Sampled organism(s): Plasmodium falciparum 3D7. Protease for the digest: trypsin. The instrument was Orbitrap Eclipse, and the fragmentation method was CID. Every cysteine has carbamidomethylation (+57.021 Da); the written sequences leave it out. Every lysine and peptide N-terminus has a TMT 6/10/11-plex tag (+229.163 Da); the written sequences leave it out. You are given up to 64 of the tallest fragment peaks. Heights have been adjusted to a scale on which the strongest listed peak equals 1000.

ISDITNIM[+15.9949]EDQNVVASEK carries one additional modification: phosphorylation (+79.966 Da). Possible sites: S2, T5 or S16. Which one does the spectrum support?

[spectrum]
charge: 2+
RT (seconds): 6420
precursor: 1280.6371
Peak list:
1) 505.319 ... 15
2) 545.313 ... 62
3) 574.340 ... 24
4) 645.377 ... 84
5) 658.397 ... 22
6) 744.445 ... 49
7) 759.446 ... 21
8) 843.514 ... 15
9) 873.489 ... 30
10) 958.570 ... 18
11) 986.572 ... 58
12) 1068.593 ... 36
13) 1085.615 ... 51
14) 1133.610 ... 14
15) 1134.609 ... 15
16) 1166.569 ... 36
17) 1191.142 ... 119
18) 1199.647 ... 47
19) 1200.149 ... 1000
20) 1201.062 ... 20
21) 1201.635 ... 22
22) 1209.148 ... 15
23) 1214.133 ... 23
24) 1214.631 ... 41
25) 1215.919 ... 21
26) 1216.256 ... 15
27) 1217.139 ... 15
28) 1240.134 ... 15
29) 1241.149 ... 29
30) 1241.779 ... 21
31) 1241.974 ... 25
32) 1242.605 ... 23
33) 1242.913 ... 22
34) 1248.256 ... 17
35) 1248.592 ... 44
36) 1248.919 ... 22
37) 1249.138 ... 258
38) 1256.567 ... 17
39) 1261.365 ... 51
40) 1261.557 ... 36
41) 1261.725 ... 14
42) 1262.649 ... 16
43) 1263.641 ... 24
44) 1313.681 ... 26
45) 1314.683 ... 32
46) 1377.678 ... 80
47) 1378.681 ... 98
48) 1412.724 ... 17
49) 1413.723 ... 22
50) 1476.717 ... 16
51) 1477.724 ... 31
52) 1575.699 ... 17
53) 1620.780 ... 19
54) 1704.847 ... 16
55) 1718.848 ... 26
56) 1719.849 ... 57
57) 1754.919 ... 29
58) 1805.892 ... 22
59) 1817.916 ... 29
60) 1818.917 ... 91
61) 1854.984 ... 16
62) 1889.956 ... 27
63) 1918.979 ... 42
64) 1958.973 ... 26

The site that agrees with b6 at 873.489, b7 at 986.572 and b10 at 1377.678 is S16 and not T5. Putting the modification on S16 matches b3 at 545.313, b7 at 986.572 and b10 at 1377.678; putting it on S2 does not. The peptide is ISDITNIM[+15.9949]EDQNVVAS[+79.9663]EK; the site is S16.

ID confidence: confident, 99%
Ion assignments: {"505.319": "y2", "545.313": "b3", "574.340": "y3-H3PO4", "645.377": "y4-H3PO4", "658.397": "b4", "744.445": "y5-H3PO4", "759.446": "b5", "843.514": "y6-H3PO4", "873.489": "b6", "986.572": "b7", "1085.615": "y8-H3PO4", "1133.610": "b8", "1134.609": "b8 isotope", "1166.569": "y8-NH3", "1262.649": "b9", "1263.641": "b9 isotope", "1313.681": "b10-CH4SO", "1314.683": "b10-CH4SO isotope", "1377.678": "b10", "1378.681": "b10 isotope", "1476.717": "y11-H3PO4", "1718.848": "b13", "1817.916": "b14"}